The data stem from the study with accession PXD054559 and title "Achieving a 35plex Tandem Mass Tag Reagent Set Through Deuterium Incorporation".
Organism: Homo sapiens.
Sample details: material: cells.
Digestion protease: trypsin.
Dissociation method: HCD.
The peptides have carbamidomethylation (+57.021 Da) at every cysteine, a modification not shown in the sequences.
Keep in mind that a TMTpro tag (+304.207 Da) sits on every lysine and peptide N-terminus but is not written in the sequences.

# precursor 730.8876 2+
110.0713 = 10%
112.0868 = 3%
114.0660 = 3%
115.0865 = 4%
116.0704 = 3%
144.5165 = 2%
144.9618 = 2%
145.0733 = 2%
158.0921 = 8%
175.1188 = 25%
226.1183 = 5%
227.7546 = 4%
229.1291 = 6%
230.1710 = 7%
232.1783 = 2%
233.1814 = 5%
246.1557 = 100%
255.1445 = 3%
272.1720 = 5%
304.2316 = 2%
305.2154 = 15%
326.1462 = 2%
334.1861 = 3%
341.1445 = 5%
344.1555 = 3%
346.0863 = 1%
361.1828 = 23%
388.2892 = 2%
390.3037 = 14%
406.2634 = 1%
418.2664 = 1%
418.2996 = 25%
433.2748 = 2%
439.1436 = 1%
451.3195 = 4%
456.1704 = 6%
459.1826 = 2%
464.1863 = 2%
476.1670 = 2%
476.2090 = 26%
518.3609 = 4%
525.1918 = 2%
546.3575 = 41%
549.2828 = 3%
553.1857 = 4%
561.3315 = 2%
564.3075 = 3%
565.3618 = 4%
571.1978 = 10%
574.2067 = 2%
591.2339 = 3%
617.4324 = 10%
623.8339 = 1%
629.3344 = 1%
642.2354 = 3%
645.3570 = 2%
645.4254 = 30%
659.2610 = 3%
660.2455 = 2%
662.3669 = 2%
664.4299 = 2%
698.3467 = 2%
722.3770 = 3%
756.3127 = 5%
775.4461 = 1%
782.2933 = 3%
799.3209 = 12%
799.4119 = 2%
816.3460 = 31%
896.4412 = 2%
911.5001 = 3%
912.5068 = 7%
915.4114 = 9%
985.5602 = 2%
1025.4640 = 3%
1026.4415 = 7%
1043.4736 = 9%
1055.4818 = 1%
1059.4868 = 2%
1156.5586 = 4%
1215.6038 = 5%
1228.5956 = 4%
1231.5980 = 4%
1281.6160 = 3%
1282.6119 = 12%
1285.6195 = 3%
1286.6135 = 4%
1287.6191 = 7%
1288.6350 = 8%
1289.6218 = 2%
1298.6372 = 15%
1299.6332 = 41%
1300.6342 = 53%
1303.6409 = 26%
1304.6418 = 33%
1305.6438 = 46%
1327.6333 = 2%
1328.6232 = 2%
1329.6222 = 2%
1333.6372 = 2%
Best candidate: IQVPQDDDAR
Est. probability: 99%
Modified residues: only the fixed ones
Elemental formula: C55[13C]7H102N16[15N]2O22
Cleavages seen: 8 of 9
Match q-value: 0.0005
Organism: Homo sapiens
Cleavage: one end was not made by the enzyme
Order taken from the database: P4-Q5
Peak identities: [(112.0868, "immonium R-NH3"), (158.0921, "y1-NH3"), (175.1188, "y1"), (226.1183, "int PQ"), (229.1291, "y2-NH3"), (246.1557, "y2"), (305.2154, "intact tag"), (341.1445, "int PQD"), (344.1555, "y3-NH3"), (346.0863, "int DDD"), (361.1828, "y3"), (390.3037, "a1"), (418.2996, "b1"), (456.1704, "int PQDD"), (459.1826, "y4-NH3"), (476.2090, "y4"), (518.3609, "a2"), (546.3575, "b2"), (571.1978, "int PQDDD"), (574.2067, "y5-NH3"), (591.2339, "y5"), (617.4324, "a3"), (642.2354, "int PQDDDA"), (645.4254, "b3"), (722.3770, "precursor-NH3^2"), (799.3209, "y7-NH3"), (816.3460, "y7"), (915.4114, "y8"), (985.5602, "b6"), (1025.4640, "y9-H2O"), (1026.4415, "y9-NH3"), (1043.4736, "y9")]